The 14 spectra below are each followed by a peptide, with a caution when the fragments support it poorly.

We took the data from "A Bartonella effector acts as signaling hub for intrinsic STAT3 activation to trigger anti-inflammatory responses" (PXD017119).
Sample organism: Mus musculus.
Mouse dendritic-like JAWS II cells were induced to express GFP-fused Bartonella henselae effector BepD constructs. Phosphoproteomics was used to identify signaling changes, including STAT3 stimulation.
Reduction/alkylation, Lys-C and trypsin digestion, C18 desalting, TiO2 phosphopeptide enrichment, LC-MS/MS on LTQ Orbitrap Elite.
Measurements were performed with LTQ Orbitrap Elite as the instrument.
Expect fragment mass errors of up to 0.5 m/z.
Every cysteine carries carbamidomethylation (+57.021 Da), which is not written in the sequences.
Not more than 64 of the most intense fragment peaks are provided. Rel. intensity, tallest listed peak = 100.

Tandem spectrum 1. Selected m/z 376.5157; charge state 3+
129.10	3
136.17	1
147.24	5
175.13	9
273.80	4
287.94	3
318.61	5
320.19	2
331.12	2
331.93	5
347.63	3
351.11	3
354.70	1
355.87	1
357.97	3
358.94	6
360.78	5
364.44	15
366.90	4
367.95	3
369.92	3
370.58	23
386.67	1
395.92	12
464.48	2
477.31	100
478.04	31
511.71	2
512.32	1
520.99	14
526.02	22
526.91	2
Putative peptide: QAGRS[Phospho]M[Oxidation]IIR
Probability: 0.30
Competing matches: KKDFSCADR picked at isotope +1 (0.05)
Annotated peaks, assuming the first:
175.13: y1
364.44: b6 2+
477.31: b8 2+
370.58: precursor-H2O 3+

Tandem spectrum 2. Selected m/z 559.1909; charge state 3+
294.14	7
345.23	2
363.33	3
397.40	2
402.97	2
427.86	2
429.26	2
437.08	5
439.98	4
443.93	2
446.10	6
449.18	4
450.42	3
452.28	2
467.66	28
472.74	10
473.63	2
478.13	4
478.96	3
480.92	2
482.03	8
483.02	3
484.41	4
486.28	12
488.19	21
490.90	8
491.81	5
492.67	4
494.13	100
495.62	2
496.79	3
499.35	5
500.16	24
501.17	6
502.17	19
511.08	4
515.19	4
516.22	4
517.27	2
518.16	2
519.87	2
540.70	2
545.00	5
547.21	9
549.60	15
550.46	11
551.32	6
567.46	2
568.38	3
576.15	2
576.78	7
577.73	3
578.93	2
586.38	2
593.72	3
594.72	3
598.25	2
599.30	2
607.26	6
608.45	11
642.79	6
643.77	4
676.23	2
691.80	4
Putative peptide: RHS[Phospho]HS[Phospho]HS[Phospho]PM[Oxidation]STR
Probability: 0.50
Competing matches: RHSHS[Phospho]HS[Phospho]PM[Oxidation]S[Phospho]TR (0.15); RHS[Phospho]HSHS[Phospho]PM[Oxidation]S[Phospho]TR (0.10); RHSHS[Phospho]HS[Phospho]PM[Oxidation]ST[Phospho]R (0.10)
Positional isomers that this scan does not fully resolve.
Annotated peaks, assuming the first:
607.26: y5
294.14: b2
467.66: b10 3+
500.16: b4-H3PO4
486.28: b7-H3PO4 2+
608.45: y9 2+ or b9-H3PO4 2+
501.17: b4-H3PO4 M+1

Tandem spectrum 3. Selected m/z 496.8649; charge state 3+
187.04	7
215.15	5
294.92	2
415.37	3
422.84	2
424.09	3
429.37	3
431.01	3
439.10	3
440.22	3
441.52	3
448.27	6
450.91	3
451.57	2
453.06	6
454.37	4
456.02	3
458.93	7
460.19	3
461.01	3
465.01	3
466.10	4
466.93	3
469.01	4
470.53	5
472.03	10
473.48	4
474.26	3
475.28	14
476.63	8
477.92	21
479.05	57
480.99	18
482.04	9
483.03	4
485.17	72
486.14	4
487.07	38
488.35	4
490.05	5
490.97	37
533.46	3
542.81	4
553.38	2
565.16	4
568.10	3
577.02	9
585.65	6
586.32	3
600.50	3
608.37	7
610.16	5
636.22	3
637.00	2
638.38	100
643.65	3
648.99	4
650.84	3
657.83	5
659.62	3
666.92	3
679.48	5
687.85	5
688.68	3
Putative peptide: RNAITSS[Phospho]YSS[Phospho]SR
Probability: 0.15
Competing matches: RNAIT[Phospho]SSYSS[Phospho]SR (0.10); RNAITS[Phospho]SYSS[Phospho]SR (0.05); RNAITSS[Phospho]YSSS[Phospho]R (0.05)
Positional isomers that this scan does not fully resolve.
Annotated peaks, assuming the first:
487.07: b8 2+
490.97: precursor-H2O 3+

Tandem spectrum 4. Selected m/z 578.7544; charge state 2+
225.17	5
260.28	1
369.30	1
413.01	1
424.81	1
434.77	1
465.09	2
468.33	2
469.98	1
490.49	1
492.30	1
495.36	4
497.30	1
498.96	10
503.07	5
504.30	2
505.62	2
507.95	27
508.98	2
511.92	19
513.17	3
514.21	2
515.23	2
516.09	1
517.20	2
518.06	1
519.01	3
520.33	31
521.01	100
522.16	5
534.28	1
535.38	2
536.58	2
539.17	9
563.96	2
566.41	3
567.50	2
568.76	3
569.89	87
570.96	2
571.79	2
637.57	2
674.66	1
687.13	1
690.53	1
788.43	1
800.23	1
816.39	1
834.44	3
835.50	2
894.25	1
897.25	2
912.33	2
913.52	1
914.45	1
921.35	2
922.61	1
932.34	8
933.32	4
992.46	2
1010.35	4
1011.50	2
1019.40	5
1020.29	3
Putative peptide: HSGSTS[Phospho]PYLK
Probability: 0.98
Annotated peaks:
520.33: y4
932.34: y8
1019.40: y9
225.17: b2
1010.35: b9
834.44: y8-H3PO4
539.17: b6-H3PO4
569.89: precursor-H2O 2+
835.50: y8-H3PO4 M+1
933.32: y8 M+1
1011.50: b9 M+1
1020.29: y9 M+1

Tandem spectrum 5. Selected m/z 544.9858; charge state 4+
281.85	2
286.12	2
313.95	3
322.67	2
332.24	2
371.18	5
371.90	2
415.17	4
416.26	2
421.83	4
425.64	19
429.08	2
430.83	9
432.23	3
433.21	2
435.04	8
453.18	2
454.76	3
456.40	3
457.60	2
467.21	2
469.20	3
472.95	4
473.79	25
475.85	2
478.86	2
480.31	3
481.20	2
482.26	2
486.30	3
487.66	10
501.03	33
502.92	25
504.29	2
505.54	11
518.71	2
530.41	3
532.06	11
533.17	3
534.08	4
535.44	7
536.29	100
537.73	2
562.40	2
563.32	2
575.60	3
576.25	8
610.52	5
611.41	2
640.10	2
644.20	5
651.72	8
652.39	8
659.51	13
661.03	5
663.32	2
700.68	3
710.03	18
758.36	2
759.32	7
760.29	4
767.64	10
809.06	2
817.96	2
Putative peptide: REEQTDTSDGES[Phospho]VTHHIR
Probability: 0.70
Competing matches: REEQTDTS[Phospho]DGESVTHHIR (0.15); REEQTDTSDGESVT[Phospho]HHIR (0.10)
Positional isomers that this scan does not fully resolve.
Annotated peaks, assuming the first:
562.40: y4
710.03: y12 2+
473.79: y12 3+
767.64: y13 2+
817.96: y14 2+
286.12: b2
415.17: b3
644.20: b5
430.83: b7 2+
532.06: b9 2+
659.51: y11 2+ or b12-H3PO4 2+

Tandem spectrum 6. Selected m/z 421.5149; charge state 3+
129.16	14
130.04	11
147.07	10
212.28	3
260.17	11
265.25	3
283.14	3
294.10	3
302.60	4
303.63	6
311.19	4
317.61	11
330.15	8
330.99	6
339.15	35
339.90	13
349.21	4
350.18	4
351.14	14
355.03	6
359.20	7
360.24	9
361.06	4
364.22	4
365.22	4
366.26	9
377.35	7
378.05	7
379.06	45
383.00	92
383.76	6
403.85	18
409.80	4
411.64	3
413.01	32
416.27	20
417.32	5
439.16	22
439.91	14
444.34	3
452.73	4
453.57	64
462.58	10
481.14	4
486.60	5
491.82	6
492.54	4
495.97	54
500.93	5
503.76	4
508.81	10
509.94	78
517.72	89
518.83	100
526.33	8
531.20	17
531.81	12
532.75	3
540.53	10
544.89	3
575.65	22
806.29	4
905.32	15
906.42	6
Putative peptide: unknown

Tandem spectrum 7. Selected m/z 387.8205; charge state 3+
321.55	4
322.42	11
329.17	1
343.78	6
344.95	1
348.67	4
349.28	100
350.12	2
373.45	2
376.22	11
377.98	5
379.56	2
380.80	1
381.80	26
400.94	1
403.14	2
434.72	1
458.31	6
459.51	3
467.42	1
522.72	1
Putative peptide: none found

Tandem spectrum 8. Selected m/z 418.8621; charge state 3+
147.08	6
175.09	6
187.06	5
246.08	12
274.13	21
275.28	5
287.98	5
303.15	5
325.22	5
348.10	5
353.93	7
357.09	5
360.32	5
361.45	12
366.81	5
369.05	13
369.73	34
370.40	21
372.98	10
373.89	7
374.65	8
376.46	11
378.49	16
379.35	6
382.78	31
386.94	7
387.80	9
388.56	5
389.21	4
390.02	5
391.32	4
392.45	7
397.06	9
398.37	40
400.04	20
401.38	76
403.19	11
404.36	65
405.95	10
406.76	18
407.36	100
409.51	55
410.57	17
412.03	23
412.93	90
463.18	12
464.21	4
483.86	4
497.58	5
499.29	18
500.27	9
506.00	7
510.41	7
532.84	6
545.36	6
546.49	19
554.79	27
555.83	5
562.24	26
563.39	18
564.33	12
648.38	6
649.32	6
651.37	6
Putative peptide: EQLET[Phospho]GSGVVR
Probability: 0.90
Competing matches: EQLETGS[Phospho]GVVR (0.05)
Positional isomers that this scan does not fully resolve.
Annotated peaks, assuming the first:
175.09: y1
274.13: y2
378.49: y7 2+
369.73: b6 2+
404.36: b7-H2O 2+

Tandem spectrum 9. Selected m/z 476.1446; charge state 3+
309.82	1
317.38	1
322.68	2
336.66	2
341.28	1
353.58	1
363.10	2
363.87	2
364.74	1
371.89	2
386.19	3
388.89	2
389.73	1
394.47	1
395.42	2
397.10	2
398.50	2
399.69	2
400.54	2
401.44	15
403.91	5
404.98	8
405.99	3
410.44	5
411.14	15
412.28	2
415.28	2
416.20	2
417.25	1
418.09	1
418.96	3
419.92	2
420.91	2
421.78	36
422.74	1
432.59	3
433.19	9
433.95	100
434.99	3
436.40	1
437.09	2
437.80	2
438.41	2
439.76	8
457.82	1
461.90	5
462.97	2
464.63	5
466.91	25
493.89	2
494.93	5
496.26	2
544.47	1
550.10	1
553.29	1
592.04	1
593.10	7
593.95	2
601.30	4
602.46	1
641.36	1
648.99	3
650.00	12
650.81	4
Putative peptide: SGHT[Phospho]PS[Phospho]M[Oxidation]Y[Phospho]YK
Probability: 0.25
Competing matches: SGHT[Phospho]PS[Phospho]M[Oxidation]YY[Phospho]K (0.25); S[Phospho]GHTPS[Phospho]M[Oxidation]Y[Phospho]YK (0.10); S[Phospho]GHTPS[Phospho]M[Oxidation]YY[Phospho]K (0.10)
Positional isomers that this scan does not fully resolve.
Annotated peaks, assuming the first:
433.95: y5 2+ or y6-H3PO4 2+

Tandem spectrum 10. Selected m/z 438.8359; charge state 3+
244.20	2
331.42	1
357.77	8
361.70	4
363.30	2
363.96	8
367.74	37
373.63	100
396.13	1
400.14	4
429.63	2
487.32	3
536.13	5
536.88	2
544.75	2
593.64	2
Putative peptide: no reliable match

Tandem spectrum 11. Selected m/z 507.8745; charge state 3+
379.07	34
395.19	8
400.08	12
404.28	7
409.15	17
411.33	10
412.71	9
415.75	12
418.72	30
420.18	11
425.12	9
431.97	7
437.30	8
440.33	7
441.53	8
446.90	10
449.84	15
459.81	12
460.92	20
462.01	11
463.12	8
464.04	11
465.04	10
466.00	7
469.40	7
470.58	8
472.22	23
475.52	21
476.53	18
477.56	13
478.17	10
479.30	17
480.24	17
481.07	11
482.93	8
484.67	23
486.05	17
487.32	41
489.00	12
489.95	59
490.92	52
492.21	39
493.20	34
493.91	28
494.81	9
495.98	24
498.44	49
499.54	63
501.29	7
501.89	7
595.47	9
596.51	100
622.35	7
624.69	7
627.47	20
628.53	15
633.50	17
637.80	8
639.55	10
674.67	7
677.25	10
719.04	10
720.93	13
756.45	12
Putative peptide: no peptide assigned

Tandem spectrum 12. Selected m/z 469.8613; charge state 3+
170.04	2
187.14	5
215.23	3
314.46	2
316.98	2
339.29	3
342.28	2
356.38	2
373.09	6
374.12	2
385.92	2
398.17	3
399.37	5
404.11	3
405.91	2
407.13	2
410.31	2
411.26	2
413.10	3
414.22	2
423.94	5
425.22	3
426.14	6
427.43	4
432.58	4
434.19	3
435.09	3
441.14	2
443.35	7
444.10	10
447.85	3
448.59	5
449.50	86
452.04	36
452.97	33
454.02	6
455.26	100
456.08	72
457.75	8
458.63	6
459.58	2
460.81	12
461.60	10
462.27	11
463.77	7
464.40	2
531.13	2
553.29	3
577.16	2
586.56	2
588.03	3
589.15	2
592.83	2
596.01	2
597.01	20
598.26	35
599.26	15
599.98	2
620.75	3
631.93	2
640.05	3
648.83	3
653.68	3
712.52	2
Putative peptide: TES[Phospho]TGGPRS[Phospho]LSR
Probability: 0.50
Competing matches: T[Phospho]ESTGGPRS[Phospho]LSR (0.20); TES[Phospho]TGGPRSLS[Phospho]R (0.10); TEST[Phospho]GGPRS[Phospho]LSR (0.05)
Positional isomers that this scan does not fully resolve.
Annotated peaks, assuming the first:
455.26: y8 2+
444.10: y4-H3PO4

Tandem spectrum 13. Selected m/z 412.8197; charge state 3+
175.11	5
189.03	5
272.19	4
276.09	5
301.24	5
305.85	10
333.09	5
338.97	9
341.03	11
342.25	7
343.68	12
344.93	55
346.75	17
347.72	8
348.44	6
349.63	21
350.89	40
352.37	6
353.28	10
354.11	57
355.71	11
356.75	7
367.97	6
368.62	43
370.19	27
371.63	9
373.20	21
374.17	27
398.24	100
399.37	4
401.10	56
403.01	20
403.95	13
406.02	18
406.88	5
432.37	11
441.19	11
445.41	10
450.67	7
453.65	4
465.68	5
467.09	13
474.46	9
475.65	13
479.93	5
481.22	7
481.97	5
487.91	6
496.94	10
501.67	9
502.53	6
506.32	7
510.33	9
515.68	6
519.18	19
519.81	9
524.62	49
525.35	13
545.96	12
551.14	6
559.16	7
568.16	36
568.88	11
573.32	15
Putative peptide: no peptide assigned

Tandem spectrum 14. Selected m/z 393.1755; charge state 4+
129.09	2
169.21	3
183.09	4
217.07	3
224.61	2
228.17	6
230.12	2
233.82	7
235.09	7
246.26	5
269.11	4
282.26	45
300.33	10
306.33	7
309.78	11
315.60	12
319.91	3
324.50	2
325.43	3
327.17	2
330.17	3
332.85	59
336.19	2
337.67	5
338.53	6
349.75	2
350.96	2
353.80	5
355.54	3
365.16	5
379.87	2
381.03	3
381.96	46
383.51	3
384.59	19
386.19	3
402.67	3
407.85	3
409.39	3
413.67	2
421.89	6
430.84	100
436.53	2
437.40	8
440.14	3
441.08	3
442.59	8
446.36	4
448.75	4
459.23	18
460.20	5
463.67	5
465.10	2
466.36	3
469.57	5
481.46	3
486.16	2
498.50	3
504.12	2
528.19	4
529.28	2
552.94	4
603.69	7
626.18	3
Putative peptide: RAHTDEPHS[Phospho]PQSK
Probability: 0.95
Annotated peaks:
459.23: y4
626.18: y5
430.84: y7 2+
228.17: b2
365.16: b3
315.60: b8 3+
528.19: y5-H3PO4
309.78: b8-H2O 3+ or b8-NH3 3+
381.96: y6 2+ or y7-H3PO4 2+
460.20: y4 M+1